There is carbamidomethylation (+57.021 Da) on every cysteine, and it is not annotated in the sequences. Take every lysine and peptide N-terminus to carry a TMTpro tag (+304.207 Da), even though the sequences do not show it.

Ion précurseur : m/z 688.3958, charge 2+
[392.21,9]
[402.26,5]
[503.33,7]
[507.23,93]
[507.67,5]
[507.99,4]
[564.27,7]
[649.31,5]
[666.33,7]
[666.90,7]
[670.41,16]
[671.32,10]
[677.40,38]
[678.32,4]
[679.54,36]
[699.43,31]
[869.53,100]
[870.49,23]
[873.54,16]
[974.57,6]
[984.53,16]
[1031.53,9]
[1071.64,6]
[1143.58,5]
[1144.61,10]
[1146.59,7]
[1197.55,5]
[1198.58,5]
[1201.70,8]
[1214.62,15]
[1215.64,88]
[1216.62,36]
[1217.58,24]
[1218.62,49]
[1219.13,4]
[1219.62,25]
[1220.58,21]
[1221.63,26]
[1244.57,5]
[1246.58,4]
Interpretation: SDGLPVTGIGR
Posterior probability: 0.99
Modified residues: only the fixed ones | Theoretical neutral mass: 1374.7792 Da | Bonds covered: 9 of 10 | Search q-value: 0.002 | Termini: one end was not made by the enzyme | Residues the ladder does not order: P5-V6
What each peak is: b1 at 392.21, y4 at 402.26, y5 at 503.33, b2 at 507.23, b3 at 564.27, a4 at 649.31, b4 at 677.40, b4 13C at 678.32, prec-H2O²⁺ at 679.54, y7 at 699.43, y9 at 869.53, y9 13C at 870.49, b6 at 873.54, b7 at 974.57, y10 at 984.53, b8 at 1031.53, b9 at 1144.61, b10 at 1201.70

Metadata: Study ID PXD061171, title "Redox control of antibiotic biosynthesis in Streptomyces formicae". Biological source: Streptomyces formicae. Cleavage enzyme: trypsin. Run on Orbitrap Eclipse, fragmented with CID. Fragment m/z values are accurate only to about 0.5.